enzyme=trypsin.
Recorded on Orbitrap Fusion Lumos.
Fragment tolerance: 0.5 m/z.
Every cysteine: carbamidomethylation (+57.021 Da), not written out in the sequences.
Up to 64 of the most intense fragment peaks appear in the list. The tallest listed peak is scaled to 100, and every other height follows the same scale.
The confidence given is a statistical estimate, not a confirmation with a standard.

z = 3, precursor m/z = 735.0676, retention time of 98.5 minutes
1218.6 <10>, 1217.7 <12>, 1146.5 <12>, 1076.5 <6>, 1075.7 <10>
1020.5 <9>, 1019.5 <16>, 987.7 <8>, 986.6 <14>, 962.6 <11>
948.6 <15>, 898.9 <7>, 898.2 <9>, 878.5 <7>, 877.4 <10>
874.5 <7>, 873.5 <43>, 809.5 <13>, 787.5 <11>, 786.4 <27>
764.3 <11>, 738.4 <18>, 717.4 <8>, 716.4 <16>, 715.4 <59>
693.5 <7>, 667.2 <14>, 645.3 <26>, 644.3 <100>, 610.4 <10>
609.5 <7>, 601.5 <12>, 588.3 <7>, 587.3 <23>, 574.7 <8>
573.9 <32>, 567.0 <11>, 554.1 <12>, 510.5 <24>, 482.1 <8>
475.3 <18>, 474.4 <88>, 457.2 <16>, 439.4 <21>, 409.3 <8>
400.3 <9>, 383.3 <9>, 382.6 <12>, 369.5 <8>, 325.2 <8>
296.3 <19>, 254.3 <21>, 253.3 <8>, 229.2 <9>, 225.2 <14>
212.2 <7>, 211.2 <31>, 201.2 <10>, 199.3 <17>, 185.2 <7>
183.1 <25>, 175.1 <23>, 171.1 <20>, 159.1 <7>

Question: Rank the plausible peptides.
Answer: VVPLPGPCAAIAALSAAGLPSDR
Confidence: 99%
Other possibilities: n/a

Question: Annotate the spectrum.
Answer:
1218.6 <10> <b13 isotope>, 1217.7 <12> <b13>, 1146.5 <12> <unknown>, 1076.5 <6> <unknown>, 1075.7 <10> <b11>
1020.5 <9> <unknown>, 1019.5 <16> <unknown>, 987.7 <8> <y10 isotope>, 986.6 <14> <y10>, 962.6 <11> <b10>
948.6 <15> <b21-H2O++>, 898.9 <7> <unknown>, 898.2 <9> <y19++>, 878.5 <7> <unknown>, 877.4 <10> <unknown>
874.5 <7> <y9 isotope>, 873.5 <43> <y9>, 809.5 <13> <unknown>, 787.5 <11> <y8 isotope>, 786.4 <27> <y8>
764.3 <11> <unknown>, 738.4 <18> <unknown>, 717.4 <8> <unknown>, 716.4 <16> <y7 isotope>, 715.4 <59> <y7>
693.5 <7> <unknown>, 667.2 <14> <unknown>, 645.3 <26> <y6 isotope>, 644.3 <100> <y6>, 610.4 <10> <unknown>
609.5 <7> <b13++>, 601.5 <12> <unknown>, 588.3 <7> <y5 isotope>, 587.3 <23> <y5>, 574.7 <8> <unknown>
573.9 <32> <b12++>, 567.0 <11> <unknown>, 554.1 <12> <unknown>, 510.5 <24> <unknown>, 482.1 <8> <unknown>
475.3 <18> <y4 isotope>, 474.4 <88> <y4>, 457.2 <16> <y4-NH3>, 439.4 <21> <unknown>, 409.3 <8> <b4>
400.3 <9> <unknown>, 383.3 <9> <unknown>, 382.6 <12> <unknown>, 369.5 <8> <unknown>, 325.2 <8> <unknown>
296.3 <19> <b3>, 254.3 <21> <unknown>, 253.3 <8> <unknown>, 229.2 <9> <unknown>, 225.2 <14> <unknown>
212.2 <7> <unknown>, 211.2 <31> <unknown>, 201.2 <10> <unknown>, 199.3 <17> <b2>, 185.2 <7> <unknown>
183.1 <25> <unknown>, 175.1 <23> <y1>, 171.1 <20> <a2>, 159.1 <7> <unknown>

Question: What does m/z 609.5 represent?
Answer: m/z 609.5 corresponds to b13++, i.e. the first 13 residues (VVPLPGPCAAIAA), charge 2+.

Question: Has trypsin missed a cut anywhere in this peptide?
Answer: No missed sites.